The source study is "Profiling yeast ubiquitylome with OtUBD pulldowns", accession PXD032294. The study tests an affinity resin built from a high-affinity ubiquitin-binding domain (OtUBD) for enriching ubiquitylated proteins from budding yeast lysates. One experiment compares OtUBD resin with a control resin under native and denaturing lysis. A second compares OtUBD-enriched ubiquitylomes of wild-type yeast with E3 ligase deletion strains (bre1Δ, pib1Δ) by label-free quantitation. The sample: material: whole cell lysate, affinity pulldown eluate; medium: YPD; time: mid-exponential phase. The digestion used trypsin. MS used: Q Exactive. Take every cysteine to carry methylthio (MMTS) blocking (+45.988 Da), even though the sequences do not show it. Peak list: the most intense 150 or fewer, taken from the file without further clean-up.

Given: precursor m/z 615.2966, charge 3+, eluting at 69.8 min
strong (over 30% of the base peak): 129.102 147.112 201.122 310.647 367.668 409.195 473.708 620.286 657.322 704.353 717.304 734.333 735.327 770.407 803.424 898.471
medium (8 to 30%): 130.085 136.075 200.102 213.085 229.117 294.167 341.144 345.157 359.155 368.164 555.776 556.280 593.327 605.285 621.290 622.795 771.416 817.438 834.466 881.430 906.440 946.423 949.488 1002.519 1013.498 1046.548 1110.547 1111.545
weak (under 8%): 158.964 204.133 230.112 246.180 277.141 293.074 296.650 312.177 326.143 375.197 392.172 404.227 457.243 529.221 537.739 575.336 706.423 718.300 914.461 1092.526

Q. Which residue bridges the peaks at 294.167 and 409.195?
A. The gap equals 115.028 and corresponds to aspartate (D), which has a residue mass of 115.027.

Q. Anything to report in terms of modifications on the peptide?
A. Yes, this peptide has oxidation on M12.

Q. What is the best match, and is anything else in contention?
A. HRDPNNPDQLTM(+15.99)YVK
Certainty: very strong

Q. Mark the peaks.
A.
y1-H2O: 129.102
y1-NH3: 130.085
immonium Y: 136.075
y1: 147.112
int DP: 213.085
y2: 246.180
b2-NH3: 277.141
b2: 294.167
b5 2+: 310.647
int PNN: 326.143
int PDQ: 341.144
b6-NH3 2+: 359.155
b6 2+: 367.668
b3: 409.195
b8 2+: 473.708
b9-NH3 2+: 529.221
b9 2+: 537.739
y9 2+: 555.776
y9 2+ isotope: 556.280
y5-CH4SO: 593.327
b5: 620.286
b5 isotope: 621.290
y5: 657.322
b6-NH3: 717.304
b6: 734.333
y6: 770.407
y6 isotope: 771.416
y7-CH4SO: 834.466
y7-NH3: 881.430
y7: 898.471
y8: 1013.498
y9-CH4SO: 1046.548
y9-H2O: 1092.526
y9: 1110.547
y9 isotope: 1111.545

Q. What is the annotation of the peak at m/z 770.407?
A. The peak at m/z 770.407 is the ion y6, which here means the last 6 residues (LTMYVK), charge 1+.

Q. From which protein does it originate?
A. Ferric/cupric reductase transmembrane component 1 (FRE1, P32791), residues 471 to 485.

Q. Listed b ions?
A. b2, b3, b5, b6, b8 and b9.

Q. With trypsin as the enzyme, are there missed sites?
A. Missed sites: 1, after R2.